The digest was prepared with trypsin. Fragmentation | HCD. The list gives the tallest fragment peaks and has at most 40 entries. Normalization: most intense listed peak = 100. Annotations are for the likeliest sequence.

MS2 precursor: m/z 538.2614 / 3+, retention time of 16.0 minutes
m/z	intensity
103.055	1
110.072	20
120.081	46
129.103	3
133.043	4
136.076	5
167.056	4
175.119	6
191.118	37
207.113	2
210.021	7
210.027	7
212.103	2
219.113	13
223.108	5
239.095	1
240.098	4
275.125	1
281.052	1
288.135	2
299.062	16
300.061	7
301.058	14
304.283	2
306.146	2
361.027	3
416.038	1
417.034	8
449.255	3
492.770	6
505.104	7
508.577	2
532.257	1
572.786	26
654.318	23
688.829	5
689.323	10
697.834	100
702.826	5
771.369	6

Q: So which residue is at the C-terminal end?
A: That is arginine (R).

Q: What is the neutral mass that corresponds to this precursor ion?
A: With 1.00728 as the proton mass, (m/z − 1.00728) × 3 = 1611.762 Da.

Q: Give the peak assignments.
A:
175.119: y1 +R
449.255: y7^2
492.770: y8^2 +S
572.786: y9^2 +C(+57.02)
654.318: y10^2 +Y
697.834: y11^2 +S
771.369: y12^2 +F
219.113: b2 +AF
306.146: b3 +S
688.829: y11-H2O^2
689.323: y11-NH3^2
288.135: b3-H2O
191.118: a2
532.257: precursor-H2O^3
110.072: Imm-H
120.081: Imm-F
133.043: Imm-C(cam)
136.076: Imm-Y

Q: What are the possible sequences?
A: AFSYC(+57.02)SSLTQHRR 99%

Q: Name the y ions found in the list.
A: y1, y7, y8, y9, y10, y11 and y12.

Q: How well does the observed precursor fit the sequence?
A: Theory gives m/z 538.2598; the error is then +2.9 ppm.